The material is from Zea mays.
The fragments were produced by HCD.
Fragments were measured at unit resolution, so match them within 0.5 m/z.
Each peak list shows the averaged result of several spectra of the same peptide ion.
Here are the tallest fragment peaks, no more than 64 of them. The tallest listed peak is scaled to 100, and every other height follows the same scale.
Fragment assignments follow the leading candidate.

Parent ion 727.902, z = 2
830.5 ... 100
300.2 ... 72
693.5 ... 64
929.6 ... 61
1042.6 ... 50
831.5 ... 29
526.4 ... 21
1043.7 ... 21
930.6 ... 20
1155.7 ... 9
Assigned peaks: 693.5 = y(7)+, 830.5 = y(8)+, 929.6 = y(9)+, 1042.6 = y(10)+, 1155.7 = y(11)+, 300.2 = b(3)+, 526.4 = b(5)+, 831.5 = y(8)+ 13C, 930.6 = y(9)+ 13C, 1043.7 = y(10)+ 13C
Assignment: DLAILVHGSSSVTR
Estimated confidence: 90%
Lower-ranked matches: n/a
Elemental formula: C62H107N19O21
Cleavages seen: 5 of 13
Residues whose order the peaks leave open: D1-A3, G8-R14